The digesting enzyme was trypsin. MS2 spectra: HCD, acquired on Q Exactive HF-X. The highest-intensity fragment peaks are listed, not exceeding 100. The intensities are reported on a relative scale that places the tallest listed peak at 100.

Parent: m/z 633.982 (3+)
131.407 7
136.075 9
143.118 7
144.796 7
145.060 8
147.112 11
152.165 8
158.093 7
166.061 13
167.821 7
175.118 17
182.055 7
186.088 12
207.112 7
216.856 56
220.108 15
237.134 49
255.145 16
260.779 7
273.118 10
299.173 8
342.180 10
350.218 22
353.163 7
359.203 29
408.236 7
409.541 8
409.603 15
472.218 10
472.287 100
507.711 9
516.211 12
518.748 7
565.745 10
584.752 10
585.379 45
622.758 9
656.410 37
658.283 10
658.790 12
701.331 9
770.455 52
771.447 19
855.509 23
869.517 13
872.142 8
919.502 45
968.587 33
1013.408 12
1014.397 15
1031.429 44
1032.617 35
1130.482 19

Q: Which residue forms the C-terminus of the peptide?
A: Arginine (R).

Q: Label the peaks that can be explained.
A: y1 at 175.118, y3 at 359.203, y4 at 472.287, y5 at 585.379, y6 at 656.410, y7 at 770.455, y8 at 869.517, b2 at 145.060, b3 at 273.118, b10 at 1031.429, b10^2 at 516.211, b11 at 1130.482, b11^2 at 565.745, b12^2 at 622.758, b13^2 at 658.283, y1-NH3 at 158.093, y2-NH3 at 255.145, y3-NH3 at 342.180, b10-H2O at 1013.408, b10-NH3 at 1014.397, internal-GQ at 186.088, internal-NAI at 299.173, b13^2 iso1 at 658.790

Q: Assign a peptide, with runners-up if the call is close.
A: SGQSFHGNSEVNAILSPR
Reliability: 99%

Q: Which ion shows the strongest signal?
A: It is y4 at m/z 472.287: the last 4 residues (LSPR), charge 1+.

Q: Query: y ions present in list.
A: y1, y3, y4, y5, y6, y7 and y8.